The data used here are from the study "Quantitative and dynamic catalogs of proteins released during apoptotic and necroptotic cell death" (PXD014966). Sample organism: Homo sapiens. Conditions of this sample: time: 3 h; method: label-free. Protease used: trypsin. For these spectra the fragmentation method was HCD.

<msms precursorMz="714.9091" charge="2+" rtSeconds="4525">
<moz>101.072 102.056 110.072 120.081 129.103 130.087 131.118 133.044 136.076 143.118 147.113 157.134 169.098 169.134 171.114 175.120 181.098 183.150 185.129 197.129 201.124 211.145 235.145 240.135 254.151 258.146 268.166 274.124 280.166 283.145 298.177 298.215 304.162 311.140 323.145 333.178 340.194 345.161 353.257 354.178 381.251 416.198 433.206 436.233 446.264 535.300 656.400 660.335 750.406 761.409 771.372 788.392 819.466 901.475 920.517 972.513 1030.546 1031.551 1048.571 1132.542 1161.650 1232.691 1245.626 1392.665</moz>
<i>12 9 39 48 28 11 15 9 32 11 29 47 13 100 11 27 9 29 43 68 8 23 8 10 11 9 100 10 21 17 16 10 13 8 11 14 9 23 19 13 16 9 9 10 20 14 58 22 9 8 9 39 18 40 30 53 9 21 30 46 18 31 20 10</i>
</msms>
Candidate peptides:
1. PVAIQTYPILGEK (99%)
Monoisotopic mass: 1427.8024 Da | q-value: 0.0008 | Order not fixed by the main ion series: P1-V2, P8-I9, G11-E12
Annotation:
b3+ 268.166
a2+ 169.134
b2+ 197.129
y6+ 656.400
int(AI-CO) 157.134
int(AI) 185.129
imm. Y 136.076
y11+ 1232.691
y9+ 1048.571
y8+ 920.517
y1+ 147.113
int(PI-CO) 183.150
y1-H2O+ 129.103
int(PI) 211.145
y9-NH3+ 1031.551
y4+ 446.264
a4+ 353.257
y7+ 819.466
y10+ 1161.650
b4+ 381.251
y3+ 333.178
imm. Q 101.072
int(VA-CO) 143.118
y1-NH3+ 130.087
int(VA) 171.114
imm. E 102.056
y2-H2O+ 258.146